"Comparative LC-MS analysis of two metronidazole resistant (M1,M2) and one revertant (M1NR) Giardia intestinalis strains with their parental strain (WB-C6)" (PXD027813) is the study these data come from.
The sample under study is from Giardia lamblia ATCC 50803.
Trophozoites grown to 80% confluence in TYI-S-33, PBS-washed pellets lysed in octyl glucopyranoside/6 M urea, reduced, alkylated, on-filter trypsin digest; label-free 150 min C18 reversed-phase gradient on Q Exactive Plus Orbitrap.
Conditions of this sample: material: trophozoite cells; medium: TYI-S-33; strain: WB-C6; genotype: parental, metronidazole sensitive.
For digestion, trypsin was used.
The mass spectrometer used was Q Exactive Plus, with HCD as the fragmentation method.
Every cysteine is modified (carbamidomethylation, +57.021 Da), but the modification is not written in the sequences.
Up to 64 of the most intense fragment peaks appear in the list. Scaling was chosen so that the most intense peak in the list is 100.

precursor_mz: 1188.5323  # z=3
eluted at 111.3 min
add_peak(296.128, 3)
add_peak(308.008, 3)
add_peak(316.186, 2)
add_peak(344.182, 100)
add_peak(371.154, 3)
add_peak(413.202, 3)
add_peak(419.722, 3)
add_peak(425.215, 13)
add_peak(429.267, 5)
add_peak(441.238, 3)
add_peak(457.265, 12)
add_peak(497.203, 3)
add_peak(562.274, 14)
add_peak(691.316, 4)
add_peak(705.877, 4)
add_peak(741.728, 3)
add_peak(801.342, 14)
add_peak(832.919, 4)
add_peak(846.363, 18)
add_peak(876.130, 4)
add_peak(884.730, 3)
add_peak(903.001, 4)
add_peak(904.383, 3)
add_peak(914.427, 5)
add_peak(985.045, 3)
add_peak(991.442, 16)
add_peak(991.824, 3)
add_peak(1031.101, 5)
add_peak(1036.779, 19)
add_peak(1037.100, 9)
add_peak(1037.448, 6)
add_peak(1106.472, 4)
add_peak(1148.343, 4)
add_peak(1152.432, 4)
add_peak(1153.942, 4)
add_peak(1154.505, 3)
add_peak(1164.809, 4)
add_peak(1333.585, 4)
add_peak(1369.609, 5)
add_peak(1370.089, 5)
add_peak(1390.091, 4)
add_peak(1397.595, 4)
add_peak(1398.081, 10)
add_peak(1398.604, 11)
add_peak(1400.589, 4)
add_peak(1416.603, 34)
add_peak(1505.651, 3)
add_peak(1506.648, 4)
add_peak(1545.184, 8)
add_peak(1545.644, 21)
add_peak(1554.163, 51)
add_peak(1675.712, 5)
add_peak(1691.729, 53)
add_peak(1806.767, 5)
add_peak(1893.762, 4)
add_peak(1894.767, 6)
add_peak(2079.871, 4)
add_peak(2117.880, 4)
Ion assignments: a3 = 316.186, b3 = 344.182, internal PSEG = 371.154, y3 = 425.215, b4 = 457.265, y4 = 562.274, y5 = 691.316, y13++ = 846.363, y7 = 991.442, y8 = 1106.472, y10 = 1333.585, y23++ = 1397.595, y11-H2O = 1416.603, y25++ = 1505.651, y26-H2O++ = 1545.184, y26-NH3++ = 1545.644, y26++ = 1554.163, y13 = 1691.729, y14 = 1806.767, y15 = 1893.762, y15 isotope = 1894.767, y16 = 2079.871
Top hit: TIEIPSEGPFADLNWSDPCTNLDNWEHSYR
Estimated confidence: 0.90
Alternative assignments: none
Formula: C157H223N41O53S
Calculated mass: 3562.5736 Da
Error: +0.4 ppm
Share of listed intensity explained: 68%
Protein: Serine/threonine-protein phosphatase (GL50803_0015214, A8B747)
Residues: 182-211
Observed mass: 3562.575 Da
Residues the ladder does not order: T1-E3, S6-E7, G8-N14, P18-T20, N21-L22, N24-W25, S28-R30